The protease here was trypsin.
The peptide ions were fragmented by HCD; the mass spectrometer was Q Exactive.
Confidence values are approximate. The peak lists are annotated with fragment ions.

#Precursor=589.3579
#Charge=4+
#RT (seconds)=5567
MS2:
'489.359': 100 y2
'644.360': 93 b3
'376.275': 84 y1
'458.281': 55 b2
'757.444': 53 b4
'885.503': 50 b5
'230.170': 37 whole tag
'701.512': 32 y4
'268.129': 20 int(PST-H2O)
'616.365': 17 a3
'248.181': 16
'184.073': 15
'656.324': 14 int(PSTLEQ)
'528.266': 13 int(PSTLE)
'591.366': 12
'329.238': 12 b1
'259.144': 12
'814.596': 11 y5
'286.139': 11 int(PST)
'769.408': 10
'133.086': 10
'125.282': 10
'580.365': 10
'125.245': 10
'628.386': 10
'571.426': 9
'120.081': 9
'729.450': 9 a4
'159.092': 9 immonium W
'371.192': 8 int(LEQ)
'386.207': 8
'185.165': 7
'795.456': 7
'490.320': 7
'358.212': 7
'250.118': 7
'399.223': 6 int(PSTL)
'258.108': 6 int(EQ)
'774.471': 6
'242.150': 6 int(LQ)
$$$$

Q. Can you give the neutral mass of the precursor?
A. Multiplying (m/z − 1.00728) by 4 gives a neutral mass of 2353.402 Da.

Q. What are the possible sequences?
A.
* [TMT6plex]-VEWLQPSTLEQLLVLK[TMT6plex]: very high